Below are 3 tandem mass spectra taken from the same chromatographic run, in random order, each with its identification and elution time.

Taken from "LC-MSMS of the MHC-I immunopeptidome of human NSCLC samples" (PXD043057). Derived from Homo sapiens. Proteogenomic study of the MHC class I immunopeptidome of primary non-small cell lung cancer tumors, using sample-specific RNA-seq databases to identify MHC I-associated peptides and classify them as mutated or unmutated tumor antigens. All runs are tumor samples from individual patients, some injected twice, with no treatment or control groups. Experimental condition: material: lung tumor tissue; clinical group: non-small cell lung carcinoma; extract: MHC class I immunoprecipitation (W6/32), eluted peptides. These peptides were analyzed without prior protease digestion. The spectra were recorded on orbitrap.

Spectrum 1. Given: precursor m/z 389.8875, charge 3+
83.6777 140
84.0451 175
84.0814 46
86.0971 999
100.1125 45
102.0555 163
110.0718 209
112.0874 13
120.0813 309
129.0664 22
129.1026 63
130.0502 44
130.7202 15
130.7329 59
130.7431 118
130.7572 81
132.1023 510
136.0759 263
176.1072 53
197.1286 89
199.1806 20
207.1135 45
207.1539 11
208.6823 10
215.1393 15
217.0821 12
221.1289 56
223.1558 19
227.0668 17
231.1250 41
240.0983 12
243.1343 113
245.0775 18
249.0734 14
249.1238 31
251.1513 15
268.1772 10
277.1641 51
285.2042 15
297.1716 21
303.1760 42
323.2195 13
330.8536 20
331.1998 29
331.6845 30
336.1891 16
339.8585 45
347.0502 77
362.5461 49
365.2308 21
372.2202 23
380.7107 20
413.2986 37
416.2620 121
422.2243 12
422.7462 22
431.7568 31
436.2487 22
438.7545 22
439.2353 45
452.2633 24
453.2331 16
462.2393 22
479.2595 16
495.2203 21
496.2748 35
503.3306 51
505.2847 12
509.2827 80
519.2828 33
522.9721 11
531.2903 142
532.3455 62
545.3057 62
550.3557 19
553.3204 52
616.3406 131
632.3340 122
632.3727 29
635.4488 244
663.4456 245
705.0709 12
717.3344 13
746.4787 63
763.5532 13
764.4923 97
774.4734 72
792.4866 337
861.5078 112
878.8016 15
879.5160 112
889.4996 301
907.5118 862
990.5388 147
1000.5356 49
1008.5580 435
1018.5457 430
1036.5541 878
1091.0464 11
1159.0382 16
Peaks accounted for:
132.1023 → y1
285.2042 → b2
413.2986 → b3
207.1539 → b3++
550.3557 → b4
663.4456 → b5
792.4866 → b6
907.5118 → b7
1036.5541 → b8
243.1343 → y2-H2O
268.1772 → b2-NH3
532.3455 → b4-H2O
323.2195 → b5-H2O++
774.4734 → b6-H2O
889.4996 → b7-H2O
1018.5457 → b8-H2O
635.4488 → a5
764.4923 → a6
879.5160 → a7
1008.5580 → a8
217.0821 → internal ED-CO
223.1558 → internal HL-CO
227.0668 → internal ED-H2O
245.0775 → internal ED
251.1513 → internal HL
495.2203 → internal HLED
84.0451 → immonium E-H2O
84.0814 → immonium K-NH3
86.0971 → immonium L/I
102.0555 → immonium E
110.0718 → immonium H
112.0874 → immonium R-NH3
Top candidate: RKKHLEDEL (confidence 0.99)
RT (min): 21.4

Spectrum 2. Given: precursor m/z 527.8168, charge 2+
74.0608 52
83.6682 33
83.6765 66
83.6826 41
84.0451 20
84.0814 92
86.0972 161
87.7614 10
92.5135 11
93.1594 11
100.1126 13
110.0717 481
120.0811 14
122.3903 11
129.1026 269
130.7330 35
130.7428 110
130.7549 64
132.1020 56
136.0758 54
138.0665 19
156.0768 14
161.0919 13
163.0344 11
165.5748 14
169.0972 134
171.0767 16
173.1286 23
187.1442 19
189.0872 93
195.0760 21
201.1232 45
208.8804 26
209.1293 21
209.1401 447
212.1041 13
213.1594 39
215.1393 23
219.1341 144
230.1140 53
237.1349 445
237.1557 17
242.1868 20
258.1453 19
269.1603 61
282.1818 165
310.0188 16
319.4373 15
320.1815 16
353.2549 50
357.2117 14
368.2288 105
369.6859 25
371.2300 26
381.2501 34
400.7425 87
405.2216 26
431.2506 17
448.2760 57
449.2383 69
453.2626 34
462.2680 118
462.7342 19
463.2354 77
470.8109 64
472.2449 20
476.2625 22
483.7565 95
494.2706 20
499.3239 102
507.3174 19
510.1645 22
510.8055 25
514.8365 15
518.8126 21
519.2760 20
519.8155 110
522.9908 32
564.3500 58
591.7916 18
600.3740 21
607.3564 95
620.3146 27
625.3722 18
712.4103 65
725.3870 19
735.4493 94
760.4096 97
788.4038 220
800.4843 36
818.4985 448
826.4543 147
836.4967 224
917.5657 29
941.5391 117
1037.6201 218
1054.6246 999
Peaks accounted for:
132.1020 → y1
219.1341 → y2
320.1815 → y3
448.2760 → y4
818.4985 → y7
917.5657 → y8
237.1349 → b2
494.2706 → b4
607.3564 → b5
735.4493 → b6
368.2288 → b6++
836.4967 → b7
462.2680 → b8++
201.1232 → y2-H2O
431.2506 → y4-NH3
800.4843 → y7-H2O
400.7425 → y7-H2O++
476.2625 → b4-H2O
453.2626 → b8-H2O++
209.1401 → a2
518.8126 → precursor-H2O++
1054.6246 → precursor
161.0919 → internal TS-CO
171.0767 → internal TS-H2O
189.0872 → internal TS
242.1868 → internal LK
258.1453 → internal KE
357.2117 → internal VKE
371.2300 → internal KEL
499.3239 → internal KELK
74.0608 → immonium T
84.0451 → immonium E-H2O
84.0814 → immonium K-NH3
86.0972 → immonium L/I
110.0717 → immonium H
Top candidate: HVKELKTSL (confidence 0.99)
RT (min): 23.8

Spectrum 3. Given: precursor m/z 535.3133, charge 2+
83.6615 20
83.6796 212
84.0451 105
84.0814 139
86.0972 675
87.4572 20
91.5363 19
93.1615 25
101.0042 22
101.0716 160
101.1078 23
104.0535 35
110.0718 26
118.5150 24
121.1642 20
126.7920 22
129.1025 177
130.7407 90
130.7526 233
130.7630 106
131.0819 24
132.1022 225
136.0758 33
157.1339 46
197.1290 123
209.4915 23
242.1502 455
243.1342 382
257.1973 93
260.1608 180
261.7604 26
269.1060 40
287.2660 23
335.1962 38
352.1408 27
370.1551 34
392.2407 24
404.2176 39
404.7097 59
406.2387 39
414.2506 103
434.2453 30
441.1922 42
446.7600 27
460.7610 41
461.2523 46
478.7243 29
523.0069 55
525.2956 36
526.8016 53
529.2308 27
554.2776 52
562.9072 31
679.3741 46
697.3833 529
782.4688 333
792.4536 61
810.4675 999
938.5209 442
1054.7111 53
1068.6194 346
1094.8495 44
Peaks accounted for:
132.1022 → y1
260.1608 → y2
257.1973 → b2
525.2956 → b4
697.3833 → b6
810.4675 → b7
938.5209 → b8
242.1502 → y2-H2O
243.1342 → y2-NH3
679.3741 → b6-H2O
792.4536 → b7-H2O
460.7610 → b8-H2O++
461.2523 → b8-NH3++
101.1078 → a1
782.4688 → a7
526.8016 → precursor-NH3++
269.1060 → internal HM
370.1551 → internal HMT
441.1922 → internal HMTA
84.0451 → immonium Q-NH3
84.0814 → immonium K-NH3
86.0972 → immonium L/I
101.0716 → immonium Q
104.0535 → immonium M
110.0718 → immonium H
Top candidate: KKHMTAIQL (confidence 0.99)
RT (min): 30.9